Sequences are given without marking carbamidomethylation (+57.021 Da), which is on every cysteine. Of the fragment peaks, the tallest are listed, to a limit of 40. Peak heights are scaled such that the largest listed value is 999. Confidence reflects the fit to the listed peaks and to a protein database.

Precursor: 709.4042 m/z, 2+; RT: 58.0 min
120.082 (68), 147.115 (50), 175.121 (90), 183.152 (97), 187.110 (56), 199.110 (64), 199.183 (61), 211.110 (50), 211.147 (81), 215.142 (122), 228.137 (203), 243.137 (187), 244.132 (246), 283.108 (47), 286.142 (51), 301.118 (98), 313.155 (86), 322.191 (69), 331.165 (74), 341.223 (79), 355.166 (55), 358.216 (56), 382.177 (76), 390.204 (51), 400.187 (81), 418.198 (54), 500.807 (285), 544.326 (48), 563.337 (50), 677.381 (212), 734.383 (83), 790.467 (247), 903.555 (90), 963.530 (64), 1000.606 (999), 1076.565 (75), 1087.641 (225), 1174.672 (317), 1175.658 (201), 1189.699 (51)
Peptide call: SGVSSPIINQLFR, 99%
Mods: none | Error: +15.0 ppm | Cleavages seen: 9 of 12 | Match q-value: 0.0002 | From protein: DNA polymerase III PolC-type (polC, A0AAW9JNV0) | Protein positions: 104-116 | Species: Carnobacterium maltaromaticum
Fragment annotation:
120.082 68 immonium F
147.115 50 unknown
175.121 90 y1
183.152 97 int. PI-CO
187.110 56 int. VS
199.110 64 unknown
199.183 61 unknown
211.110 50 unknown
211.147 81 int. PI
215.142 122 unknown
228.137 203 int. IN
243.137 187 unknown
244.132 246 b3
283.108 47 unknown
286.142 51 unknown
301.118 98 unknown
313.155 86 b4-H2O
322.191 69 y2
331.165 74 b4
341.223 79 int. IIN
355.166 55 unknown
358.216 56 unknown
382.177 76 unknown
390.204 51 a5
400.187 81 b5-H2O
418.198 54 b5
500.807 285 y8 2+
544.326 48 y9 2+
563.337 50 y4
677.381 212 y5
734.383 83 unknown
790.467 247 y6
903.555 90 y7
963.530 64 unknown
1000.606 999 y8
1076.565 75 unknown
1087.641 225 y9
1174.672 317 y10
1175.658 201 unknown
1189.699 51 unknown

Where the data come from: Sample conditions: material: bacterial cells; medium: meat simulation medium; time: exponential growth phase. Peptides were generated by digestion with trypsin. Spectra were acquired by HCD fragmentation; the instrument was Q Exactive HF-X.